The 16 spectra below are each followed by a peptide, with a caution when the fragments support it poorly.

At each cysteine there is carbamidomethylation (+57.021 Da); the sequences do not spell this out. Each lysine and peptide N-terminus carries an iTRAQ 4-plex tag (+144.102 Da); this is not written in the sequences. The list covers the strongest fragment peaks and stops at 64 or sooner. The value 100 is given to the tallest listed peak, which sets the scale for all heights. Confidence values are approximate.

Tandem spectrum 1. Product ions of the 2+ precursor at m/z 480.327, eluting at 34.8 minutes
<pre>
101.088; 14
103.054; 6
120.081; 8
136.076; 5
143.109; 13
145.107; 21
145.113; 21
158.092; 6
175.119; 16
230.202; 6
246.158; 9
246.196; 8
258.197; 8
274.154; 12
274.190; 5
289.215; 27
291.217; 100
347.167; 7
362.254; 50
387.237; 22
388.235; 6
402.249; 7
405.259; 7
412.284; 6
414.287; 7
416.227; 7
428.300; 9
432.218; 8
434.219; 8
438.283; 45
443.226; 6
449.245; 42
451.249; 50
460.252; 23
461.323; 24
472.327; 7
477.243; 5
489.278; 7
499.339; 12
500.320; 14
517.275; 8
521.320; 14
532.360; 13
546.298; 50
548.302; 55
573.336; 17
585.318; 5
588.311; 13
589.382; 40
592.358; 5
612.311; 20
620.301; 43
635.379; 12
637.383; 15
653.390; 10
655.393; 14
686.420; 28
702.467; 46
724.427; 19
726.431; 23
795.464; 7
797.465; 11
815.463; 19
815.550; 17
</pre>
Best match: ILGAVAK
Posterior probability: 90%
Fragment ions: 291.217: y1, 362.254: y2, 702.467: y6, 589.382: y5, 461.323: y3, 532.360: y4, 499.339: b4, 428.300: b3, 258.197: b1, 230.202: a1, 274.190: y1-NH3

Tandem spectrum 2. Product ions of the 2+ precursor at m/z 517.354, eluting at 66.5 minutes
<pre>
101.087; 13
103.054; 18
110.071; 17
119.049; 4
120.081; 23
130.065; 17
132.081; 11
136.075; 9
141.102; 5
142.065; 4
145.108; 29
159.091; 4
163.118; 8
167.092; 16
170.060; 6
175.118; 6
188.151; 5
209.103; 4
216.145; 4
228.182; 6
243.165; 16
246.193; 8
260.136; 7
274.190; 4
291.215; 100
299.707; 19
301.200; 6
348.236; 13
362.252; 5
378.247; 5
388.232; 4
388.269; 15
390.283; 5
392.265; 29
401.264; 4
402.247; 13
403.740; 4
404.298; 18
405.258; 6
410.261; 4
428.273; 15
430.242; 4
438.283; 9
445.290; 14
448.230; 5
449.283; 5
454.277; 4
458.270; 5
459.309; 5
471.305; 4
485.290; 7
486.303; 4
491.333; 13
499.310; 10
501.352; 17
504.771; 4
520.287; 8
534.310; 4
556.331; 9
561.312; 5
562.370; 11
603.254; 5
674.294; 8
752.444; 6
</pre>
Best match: unassigned

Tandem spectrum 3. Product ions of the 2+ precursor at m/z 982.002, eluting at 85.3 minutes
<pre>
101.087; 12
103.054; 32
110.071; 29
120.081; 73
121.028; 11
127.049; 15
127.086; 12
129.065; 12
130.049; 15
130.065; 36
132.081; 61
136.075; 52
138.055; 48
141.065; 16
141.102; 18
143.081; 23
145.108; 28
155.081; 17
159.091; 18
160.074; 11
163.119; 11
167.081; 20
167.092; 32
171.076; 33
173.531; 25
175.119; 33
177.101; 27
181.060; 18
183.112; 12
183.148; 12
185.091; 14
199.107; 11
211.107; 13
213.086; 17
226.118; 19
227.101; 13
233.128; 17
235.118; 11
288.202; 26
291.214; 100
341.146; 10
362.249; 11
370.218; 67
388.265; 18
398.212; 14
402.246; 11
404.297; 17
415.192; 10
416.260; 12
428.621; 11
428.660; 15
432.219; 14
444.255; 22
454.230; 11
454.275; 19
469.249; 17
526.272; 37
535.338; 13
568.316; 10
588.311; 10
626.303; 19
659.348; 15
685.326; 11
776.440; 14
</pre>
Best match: none found

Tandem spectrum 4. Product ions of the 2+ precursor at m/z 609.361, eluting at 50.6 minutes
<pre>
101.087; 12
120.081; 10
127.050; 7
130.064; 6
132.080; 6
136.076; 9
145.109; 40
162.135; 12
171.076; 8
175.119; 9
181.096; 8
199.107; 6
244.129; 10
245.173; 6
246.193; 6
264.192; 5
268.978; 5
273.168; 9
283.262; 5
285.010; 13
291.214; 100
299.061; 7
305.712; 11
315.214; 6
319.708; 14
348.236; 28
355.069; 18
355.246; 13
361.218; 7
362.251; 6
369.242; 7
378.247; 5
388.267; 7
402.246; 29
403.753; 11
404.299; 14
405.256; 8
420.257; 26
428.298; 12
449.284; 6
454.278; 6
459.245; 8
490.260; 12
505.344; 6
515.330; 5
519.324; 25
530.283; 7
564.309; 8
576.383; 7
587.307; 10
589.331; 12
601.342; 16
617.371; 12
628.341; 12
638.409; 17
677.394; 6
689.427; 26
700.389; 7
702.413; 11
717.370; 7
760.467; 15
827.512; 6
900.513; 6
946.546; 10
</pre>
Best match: unidentified

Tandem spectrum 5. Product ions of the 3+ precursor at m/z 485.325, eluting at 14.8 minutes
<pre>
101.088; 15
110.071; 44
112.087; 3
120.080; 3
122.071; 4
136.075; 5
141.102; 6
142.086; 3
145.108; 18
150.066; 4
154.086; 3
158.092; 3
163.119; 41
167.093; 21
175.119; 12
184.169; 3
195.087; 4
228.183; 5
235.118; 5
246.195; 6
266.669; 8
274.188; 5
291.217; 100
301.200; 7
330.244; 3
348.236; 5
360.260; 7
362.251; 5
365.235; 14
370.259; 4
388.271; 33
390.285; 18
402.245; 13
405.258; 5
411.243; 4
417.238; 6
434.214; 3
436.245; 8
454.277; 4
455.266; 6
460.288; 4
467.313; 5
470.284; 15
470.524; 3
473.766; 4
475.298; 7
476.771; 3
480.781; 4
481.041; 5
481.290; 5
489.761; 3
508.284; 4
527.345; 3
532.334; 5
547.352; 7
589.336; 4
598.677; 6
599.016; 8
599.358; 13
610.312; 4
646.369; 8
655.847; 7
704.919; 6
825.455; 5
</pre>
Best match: no confident match

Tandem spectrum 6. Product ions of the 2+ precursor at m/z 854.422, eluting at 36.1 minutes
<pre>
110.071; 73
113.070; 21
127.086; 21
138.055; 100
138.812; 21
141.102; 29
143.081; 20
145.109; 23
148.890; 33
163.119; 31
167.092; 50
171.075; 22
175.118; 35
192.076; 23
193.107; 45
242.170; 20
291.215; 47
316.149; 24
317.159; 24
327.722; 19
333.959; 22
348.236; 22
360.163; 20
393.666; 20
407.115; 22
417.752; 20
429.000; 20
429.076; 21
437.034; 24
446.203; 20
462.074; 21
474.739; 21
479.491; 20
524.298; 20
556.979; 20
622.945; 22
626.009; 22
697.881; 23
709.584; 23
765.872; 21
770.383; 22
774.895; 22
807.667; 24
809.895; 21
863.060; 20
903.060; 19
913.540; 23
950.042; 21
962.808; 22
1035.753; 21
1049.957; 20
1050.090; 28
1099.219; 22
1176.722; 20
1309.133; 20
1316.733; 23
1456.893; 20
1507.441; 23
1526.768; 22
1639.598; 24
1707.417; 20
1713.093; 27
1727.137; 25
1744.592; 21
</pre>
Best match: no peptide assigned

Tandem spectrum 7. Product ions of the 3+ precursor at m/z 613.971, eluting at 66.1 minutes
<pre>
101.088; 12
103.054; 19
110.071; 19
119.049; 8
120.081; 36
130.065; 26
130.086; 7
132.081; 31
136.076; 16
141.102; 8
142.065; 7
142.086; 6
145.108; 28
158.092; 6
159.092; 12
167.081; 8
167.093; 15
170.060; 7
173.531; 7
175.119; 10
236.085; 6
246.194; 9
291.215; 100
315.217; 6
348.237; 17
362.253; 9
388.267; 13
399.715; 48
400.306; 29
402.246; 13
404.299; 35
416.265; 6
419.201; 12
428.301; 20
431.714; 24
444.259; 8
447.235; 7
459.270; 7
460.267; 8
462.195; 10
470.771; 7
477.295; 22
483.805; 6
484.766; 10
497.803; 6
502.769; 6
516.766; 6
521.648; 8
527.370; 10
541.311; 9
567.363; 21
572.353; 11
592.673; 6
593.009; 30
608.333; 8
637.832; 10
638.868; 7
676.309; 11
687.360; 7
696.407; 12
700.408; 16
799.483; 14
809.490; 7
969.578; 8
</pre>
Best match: none found

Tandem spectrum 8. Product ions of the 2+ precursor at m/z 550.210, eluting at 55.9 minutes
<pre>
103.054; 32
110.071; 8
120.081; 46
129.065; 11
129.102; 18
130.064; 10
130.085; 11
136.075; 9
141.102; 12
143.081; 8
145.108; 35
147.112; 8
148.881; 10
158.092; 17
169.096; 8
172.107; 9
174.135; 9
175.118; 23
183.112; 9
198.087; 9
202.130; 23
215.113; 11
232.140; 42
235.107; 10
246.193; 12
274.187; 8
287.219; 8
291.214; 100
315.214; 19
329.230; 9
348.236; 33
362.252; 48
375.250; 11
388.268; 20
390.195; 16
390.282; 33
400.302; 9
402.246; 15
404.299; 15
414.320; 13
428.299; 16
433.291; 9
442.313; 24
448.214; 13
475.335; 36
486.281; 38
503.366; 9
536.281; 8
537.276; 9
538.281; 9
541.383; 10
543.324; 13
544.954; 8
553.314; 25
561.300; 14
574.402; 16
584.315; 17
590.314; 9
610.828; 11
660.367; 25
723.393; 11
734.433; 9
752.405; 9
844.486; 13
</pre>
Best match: none found

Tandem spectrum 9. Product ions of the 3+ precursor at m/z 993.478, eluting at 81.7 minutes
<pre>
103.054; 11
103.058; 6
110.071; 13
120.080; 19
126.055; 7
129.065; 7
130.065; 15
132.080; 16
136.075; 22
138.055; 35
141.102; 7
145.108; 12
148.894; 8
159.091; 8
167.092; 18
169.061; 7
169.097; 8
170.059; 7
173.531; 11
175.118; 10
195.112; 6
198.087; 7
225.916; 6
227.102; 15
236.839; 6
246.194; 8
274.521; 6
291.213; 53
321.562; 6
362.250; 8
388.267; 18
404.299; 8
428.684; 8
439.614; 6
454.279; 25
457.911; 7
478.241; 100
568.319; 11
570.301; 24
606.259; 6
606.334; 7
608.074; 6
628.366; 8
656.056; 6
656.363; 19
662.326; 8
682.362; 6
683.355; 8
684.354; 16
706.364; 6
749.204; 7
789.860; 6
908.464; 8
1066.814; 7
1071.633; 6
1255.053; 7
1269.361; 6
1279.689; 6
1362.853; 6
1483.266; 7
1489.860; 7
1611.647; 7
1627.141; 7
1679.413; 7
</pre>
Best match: none found

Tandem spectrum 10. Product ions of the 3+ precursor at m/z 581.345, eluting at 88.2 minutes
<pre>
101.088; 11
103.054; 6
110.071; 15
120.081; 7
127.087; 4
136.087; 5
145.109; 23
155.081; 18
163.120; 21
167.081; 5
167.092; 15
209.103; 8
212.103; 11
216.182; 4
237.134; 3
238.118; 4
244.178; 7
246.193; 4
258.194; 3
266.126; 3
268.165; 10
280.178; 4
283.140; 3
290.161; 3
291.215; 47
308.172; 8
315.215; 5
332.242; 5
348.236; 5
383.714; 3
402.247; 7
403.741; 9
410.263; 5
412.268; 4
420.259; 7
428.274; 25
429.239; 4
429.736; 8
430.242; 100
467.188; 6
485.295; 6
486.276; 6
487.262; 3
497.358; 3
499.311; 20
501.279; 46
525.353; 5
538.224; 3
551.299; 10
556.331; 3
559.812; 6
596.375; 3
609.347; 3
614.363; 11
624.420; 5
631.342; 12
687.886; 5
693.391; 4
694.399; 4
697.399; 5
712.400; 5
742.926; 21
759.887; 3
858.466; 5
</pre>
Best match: unidentified

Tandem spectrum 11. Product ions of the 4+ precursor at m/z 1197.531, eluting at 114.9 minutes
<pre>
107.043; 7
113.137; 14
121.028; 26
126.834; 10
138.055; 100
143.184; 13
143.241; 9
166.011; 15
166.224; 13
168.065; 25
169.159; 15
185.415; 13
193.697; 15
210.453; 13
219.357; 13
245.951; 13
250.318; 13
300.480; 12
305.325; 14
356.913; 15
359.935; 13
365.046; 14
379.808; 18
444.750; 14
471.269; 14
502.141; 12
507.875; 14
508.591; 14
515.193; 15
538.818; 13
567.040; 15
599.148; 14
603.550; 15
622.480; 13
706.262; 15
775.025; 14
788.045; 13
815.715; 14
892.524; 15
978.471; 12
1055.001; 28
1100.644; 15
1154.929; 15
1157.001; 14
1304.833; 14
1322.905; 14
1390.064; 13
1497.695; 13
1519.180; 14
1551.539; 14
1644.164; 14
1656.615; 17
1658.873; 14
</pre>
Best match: unknown

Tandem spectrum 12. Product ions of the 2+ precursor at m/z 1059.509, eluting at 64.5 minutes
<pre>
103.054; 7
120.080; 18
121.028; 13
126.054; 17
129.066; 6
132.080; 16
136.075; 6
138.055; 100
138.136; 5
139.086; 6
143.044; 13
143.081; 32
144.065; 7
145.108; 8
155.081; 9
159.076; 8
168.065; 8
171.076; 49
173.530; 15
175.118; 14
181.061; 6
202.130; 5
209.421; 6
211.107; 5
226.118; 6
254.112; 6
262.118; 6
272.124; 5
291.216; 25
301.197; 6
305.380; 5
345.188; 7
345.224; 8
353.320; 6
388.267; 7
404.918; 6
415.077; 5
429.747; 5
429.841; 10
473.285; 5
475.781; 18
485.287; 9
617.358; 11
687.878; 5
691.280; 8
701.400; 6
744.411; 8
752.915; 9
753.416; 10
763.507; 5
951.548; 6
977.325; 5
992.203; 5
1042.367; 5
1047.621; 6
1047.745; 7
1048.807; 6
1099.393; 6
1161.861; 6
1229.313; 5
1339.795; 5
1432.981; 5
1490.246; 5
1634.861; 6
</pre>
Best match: none found

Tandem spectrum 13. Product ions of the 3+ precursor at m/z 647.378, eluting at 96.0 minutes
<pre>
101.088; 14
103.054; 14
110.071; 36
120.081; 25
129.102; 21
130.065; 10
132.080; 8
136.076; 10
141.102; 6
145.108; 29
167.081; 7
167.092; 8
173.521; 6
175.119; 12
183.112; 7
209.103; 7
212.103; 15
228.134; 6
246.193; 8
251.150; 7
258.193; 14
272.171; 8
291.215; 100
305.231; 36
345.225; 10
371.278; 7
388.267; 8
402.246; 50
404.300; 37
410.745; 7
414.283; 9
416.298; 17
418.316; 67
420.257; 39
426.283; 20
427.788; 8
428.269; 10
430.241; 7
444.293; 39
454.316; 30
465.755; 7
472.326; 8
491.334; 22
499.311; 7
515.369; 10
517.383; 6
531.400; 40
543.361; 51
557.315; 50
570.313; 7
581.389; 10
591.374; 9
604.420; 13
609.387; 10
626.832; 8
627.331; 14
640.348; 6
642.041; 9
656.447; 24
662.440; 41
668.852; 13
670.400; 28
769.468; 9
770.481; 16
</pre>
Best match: unknown

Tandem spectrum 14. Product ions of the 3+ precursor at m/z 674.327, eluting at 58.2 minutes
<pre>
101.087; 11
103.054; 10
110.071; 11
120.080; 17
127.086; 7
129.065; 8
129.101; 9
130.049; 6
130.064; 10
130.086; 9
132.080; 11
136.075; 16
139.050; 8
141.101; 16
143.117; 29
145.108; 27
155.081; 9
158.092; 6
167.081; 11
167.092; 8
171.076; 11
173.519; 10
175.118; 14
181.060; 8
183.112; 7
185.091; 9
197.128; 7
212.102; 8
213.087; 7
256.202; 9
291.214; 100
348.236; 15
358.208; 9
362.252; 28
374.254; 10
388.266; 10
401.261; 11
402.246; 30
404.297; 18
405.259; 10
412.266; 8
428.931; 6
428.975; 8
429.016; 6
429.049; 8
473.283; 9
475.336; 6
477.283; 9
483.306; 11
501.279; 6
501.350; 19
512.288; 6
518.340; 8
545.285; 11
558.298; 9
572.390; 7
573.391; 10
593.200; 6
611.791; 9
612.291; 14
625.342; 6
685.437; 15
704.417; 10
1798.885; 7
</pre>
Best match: unassigned

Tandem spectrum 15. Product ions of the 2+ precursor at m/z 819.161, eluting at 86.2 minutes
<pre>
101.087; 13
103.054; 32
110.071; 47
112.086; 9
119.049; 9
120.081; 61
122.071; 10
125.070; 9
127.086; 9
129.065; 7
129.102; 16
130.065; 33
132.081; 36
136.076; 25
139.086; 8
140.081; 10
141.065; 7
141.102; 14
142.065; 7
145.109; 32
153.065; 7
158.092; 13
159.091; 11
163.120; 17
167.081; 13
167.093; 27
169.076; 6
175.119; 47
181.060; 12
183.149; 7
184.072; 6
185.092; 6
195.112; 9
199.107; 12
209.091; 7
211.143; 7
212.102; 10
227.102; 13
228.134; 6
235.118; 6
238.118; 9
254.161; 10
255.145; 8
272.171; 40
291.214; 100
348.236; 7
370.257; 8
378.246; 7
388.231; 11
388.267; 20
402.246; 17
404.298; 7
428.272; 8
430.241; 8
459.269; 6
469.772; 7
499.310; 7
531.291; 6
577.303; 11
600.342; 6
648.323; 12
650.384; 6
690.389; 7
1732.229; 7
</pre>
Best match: unknown

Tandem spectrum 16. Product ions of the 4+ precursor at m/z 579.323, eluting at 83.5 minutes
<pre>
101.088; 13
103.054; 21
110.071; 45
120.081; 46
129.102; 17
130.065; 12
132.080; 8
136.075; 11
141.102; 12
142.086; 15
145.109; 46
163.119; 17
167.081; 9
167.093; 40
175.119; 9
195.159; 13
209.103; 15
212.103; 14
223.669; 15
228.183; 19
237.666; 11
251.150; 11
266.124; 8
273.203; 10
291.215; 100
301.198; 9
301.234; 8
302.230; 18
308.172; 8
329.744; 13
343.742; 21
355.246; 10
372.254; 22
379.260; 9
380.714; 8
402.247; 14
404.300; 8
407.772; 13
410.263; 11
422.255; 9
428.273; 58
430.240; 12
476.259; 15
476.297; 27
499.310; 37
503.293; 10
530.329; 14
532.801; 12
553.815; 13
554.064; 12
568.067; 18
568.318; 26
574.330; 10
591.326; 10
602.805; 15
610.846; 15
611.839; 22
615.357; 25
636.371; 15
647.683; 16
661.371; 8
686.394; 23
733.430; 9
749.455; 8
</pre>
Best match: no confident match

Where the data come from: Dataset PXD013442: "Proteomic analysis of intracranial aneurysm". Species of origin: Homo sapiens. Sample details: material: brain vessel tissue; groups in itraq mix: control and three intracranial aneurysm subgroups (pooled). The protein sample was treated with trypsin for digestion. Fragmentation was carried out by HCD, with LTQ Orbitrap as the instrument.